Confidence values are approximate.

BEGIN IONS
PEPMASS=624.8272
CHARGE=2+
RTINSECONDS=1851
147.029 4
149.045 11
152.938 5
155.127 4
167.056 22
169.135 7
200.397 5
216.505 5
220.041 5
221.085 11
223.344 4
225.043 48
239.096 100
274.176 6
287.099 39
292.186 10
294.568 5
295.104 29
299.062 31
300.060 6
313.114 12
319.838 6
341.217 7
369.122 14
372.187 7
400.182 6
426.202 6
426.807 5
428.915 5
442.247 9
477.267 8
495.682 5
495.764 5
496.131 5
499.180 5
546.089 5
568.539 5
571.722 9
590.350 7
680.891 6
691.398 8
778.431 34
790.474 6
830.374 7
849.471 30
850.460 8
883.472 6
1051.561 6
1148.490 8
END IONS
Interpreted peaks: 155.13 [y1 +K[+8.0142]] | 292.19 [y2 +H] | 477.27 [y4 +GQ] | 590.35 [y5 +L] | 691.40 [y6 +T] | 778.43 [y7 +S] | 849.47 [y8 +A] | 287.10 [b3 +DGN] | 400.18 [b4 +L] | 274.18 [y2-H2O] | 372.19 [a4]
Leading candidate: DGNLASTLGQHK[+8.0142] (firm)
Modifications: a heavy SILAC label on K12
Calculated monoisotopic mass: 1247.6350 Da
Precursor mass error: +3.9 ppm
Explained intensity: 26%
Cleavages seen: 8 of 11
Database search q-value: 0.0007
Residues whose order the peaks leave open: D1-N3, G9-Q10

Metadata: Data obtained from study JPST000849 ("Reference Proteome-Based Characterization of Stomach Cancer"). Source species: Homo sapiens. Sample details: strain: MKN-74; material: cells; health: stomach cancer; fraction: fraction 7. Digested with trypsin. How were the spectra acquired? On Q Exactive, using HCD.